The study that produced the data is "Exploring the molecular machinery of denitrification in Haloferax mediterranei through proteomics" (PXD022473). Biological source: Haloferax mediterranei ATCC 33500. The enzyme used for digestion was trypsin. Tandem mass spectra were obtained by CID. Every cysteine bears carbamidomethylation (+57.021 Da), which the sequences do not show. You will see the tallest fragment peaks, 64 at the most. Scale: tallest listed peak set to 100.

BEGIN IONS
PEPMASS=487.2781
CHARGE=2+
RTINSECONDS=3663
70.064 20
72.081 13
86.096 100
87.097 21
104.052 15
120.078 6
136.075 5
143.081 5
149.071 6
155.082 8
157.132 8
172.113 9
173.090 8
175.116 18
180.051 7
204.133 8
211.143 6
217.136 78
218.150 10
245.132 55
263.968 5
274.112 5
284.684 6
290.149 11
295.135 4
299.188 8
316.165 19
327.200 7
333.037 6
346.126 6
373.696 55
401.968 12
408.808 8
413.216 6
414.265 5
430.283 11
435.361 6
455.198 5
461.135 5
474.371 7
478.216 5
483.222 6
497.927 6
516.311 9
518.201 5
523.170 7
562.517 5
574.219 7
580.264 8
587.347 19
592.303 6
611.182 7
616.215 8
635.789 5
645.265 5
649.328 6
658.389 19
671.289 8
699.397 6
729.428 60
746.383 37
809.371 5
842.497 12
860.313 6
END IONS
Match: MLAAALIDR
Confidence: confident, 99%
Other candidates: -
Modified residues: none; Calculated mass: 972.5426 Da; Intensity explained: 49%; Bond coverage: 7 of 8; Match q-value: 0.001; Cleavage: one end was not made by the enzyme; Order not shown by the fragments: none
Peak identities: 86.096 is immonium L/I, 217.136 is a2, 729.428 is y7, 245.132 is b2, 658.389 is y6, 316.165 is b3, 587.347 is y5, 175.116 is y1, 104.052 is immonium M, 842.497 is y8, 290.149 is y2, 516.311 is y4, 327.200 is internal-LAAA, 143.081 is internal-AA